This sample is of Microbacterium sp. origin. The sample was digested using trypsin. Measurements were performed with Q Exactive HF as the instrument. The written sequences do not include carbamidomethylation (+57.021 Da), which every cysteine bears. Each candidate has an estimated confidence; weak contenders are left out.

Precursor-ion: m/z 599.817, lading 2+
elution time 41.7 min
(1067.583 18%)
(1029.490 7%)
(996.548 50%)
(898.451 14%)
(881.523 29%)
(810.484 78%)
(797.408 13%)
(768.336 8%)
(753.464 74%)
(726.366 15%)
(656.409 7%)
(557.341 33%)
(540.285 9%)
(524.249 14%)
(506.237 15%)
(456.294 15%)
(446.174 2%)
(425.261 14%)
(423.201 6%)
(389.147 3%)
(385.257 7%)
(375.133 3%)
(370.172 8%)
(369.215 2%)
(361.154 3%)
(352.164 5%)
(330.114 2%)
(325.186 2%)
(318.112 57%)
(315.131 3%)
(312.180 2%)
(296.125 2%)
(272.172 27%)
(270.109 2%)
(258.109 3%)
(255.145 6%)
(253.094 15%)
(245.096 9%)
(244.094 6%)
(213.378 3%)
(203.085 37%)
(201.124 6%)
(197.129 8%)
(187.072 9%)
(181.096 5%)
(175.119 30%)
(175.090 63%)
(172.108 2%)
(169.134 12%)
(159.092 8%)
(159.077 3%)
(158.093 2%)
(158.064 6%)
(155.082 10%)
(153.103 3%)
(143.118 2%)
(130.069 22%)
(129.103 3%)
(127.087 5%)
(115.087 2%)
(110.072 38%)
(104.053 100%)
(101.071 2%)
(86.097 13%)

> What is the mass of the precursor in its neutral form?
(m/z − 1.00728) × 2 = 1197.619 Da.

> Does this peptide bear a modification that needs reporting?
The answer is no.

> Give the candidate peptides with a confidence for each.
MADAGPVTALPR, probability 99%

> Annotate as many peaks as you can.
104.05 -> Imm-M, 810.48 -> y(8), 753.46 -> y(7), 175.09 -> a(2), 318.11 -> b(3), 996.55 -> y(10), 203.09 -> b(2), 557.34 -> y(5), 175.12 -> y(1), 881.52 -> y(9), 272.17 -> y(2), 1067.58 -> y(11), 456.29 -> y(4), 86.10 -> Imm-L/I, 169.13 -> PV-CO internal, 155.08 -> GP internal, 187.07 -> AD internal, 197.13 -> PV internal, 385.26 -> y(3), 656.41 -> y(6), 255.15 -> y(2)-NH3, 244.09 -> DAG internal, 201.12 -> VT internal, 127.09 -> GP-CO internal, 258.11 -> ADA internal, 159.08 -> AD-CO internal, 361.15 -> a(4), 315.13 -> ADAG internal, 389.15 -> b(4), 158.09 -> y(1)-NH3, 369.22 -> PVTA internal, 325.19 -> AGPV internal, 446.17 -> b(5)
Further peaks fit a co-eluting peptide: HDVATPM[Oxidation]MTAWDLHR [z=3] - 253.09 -> b(2), 312.18 -> y(2), 352.16 -> b(3), 423.20 -> b(4), 425.26 -> y(3), 524.25 -> b(5), 540.29 -> y(4), 726.37 -> y(5), 768.34 -> b(7), 797.41 -> y(6), 898.45 -> y(7), 1029.49 -> y(8)